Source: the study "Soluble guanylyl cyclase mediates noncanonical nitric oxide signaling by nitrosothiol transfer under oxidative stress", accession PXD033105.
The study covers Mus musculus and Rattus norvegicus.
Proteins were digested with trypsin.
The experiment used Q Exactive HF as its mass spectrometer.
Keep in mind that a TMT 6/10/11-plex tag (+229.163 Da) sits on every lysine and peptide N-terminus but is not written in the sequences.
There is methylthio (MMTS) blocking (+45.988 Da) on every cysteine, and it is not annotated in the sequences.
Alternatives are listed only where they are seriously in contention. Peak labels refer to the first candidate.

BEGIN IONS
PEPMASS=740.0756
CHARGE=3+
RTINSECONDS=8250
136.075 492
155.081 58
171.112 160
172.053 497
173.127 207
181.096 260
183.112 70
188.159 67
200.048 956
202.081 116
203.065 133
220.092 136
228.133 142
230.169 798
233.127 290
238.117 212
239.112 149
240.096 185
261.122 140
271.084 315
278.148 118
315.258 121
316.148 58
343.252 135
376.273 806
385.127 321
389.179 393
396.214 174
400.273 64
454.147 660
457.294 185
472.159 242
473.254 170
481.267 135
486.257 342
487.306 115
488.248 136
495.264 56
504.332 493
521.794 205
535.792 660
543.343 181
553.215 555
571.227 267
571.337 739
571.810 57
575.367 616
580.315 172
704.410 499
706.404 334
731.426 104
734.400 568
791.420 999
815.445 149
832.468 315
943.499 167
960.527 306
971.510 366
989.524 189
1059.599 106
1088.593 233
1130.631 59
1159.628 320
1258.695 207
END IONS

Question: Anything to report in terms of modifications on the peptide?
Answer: Modifications to report: none.

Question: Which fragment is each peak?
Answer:
| m/z | ion |
|---|---|
| 376.27 | y1 +K |
| 504.33 | y2 +Q |
| 575.37 | y3 +A |
| 704.41 | y4 +E |
| 832.47 | y5 +Q |
| 960.53 | y6 +Q |
| 1059.60 | y7 +V |
| 1130.63 | y8 +A |
| 343.25 | b1 +L |
| 400.27 | b2 +G |
| 457.29 | b3 +G |
| 571.34 | b4 +N |
| 734.40 | b5 +Y |
| 791.42 | b6 +G |
| 989.52 | b8 +PT |
| 1088.59 | b9 +V |
| 1159.63 | b10 +A |
| 1258.70 | b11 +V |
| 487.31 | y2-NH3 |
| 815.45 | y5-NH3 |
| 943.50 | y6-NH3 |
| 971.51 | b8-H2O |
| 315.26 | a1 |
| 543.34 | a4 |
| 706.40 | a5 |
| 155.08 | int. GP |
| 171.11 | int. VA |
| 228.13 | int. VQ |
| 136.08 | imm Y |
| 230.17 | whole tag |

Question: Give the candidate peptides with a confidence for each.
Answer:
1. LGGNYGPTVAVQQEAQK (confidence 0.99)

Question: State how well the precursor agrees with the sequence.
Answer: Theoretical m/z = 740.0793, thus error = -4.9 ppm.